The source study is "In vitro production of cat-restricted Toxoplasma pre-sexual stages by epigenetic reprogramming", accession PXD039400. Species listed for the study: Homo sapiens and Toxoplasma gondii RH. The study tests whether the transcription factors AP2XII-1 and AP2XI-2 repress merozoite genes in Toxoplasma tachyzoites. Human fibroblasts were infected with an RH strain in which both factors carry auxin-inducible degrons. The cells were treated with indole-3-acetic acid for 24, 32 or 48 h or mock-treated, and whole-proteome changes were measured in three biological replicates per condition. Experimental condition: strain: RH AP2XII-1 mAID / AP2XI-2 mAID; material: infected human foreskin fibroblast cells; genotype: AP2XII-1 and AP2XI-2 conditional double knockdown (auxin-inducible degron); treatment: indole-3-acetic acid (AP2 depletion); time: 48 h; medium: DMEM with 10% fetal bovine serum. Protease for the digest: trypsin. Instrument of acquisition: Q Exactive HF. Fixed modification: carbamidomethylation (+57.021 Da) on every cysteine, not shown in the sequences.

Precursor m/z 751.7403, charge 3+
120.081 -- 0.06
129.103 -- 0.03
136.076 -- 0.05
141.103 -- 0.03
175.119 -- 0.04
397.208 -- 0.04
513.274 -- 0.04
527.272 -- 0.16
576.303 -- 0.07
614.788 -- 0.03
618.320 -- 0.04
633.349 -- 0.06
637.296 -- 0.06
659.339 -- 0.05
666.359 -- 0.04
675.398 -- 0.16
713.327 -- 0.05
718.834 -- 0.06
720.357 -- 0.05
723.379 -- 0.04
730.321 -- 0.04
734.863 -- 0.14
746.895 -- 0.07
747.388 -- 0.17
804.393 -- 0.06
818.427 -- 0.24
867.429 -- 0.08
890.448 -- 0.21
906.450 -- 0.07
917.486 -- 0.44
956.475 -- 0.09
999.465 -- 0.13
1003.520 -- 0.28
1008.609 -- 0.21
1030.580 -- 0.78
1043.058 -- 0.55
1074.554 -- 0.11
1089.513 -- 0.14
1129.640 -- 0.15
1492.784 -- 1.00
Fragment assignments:
| m/z | ion |
|---|---|
| 175.12 | y1 +R |
| 747.39 | y6 |
| 818.43 | y7 +A |
| 917.49 | y8 +V |
| 1030.58 | y9 +L |
| 1129.64 | y10 +V |
| 1492.78 | y13 +PEH |
| 746.90 | y13^2+ |
| 1043.06 | y19^2+ |
| 141.10 | a2 |
| 397.21 | internal PGIE |
Likeliest peptide: APPGIEPVPEHVLVAMQAIER (90%)
PTMs: none
Molecular formula: C101H165N27O29S
Cleavages seen: 8 of 20
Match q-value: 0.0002
Protein's organism: Toxoplasma gondii